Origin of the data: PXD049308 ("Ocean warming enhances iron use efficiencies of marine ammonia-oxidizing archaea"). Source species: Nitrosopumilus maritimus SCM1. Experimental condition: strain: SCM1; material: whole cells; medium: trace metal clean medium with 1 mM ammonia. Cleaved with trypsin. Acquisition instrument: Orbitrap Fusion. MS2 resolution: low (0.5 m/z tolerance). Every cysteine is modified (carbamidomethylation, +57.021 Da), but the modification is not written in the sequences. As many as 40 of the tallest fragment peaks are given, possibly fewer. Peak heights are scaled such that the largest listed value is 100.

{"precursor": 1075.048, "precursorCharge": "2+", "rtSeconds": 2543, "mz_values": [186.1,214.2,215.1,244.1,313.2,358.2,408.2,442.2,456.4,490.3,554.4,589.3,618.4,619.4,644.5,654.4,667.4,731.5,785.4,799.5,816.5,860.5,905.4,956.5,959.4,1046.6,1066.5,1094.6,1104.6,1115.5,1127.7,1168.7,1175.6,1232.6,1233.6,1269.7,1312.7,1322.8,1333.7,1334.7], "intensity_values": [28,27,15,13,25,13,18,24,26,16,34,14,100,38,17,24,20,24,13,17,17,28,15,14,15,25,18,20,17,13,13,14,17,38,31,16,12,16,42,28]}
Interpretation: NVVEFNLTGESVELPIM[+15.9949]GGK (0.99)
Elemental formula: C94H153N23O32S | Calculated mass: 2148.0773 Da | Intensity explained: 63% | Backbone bonds with an ion: 12 of 19 | Measured neutral mass: 2148.081 Da | Residues whose order the peaks leave open: N1-V2, N6-L7, S11-V12, P15-I16, M17-K20
Interpreted peaks: a2 or y2-H2O (186.1); b2 (214.2); b3 (313.2); y4 (408.2); b4 (442.2); b5 (589.3); y6 (618.4); y6+i (619.4); y13^2 (667.4); y7 (731.5); b7-NH3 (799.5); b7 (816.5); y8 (860.5); b9-H2O (956.5); y10 (1046.6); y11 (1175.6); y12 (1232.6); y12+i (1233.6); y13 (1333.7); y13+i (1334.7)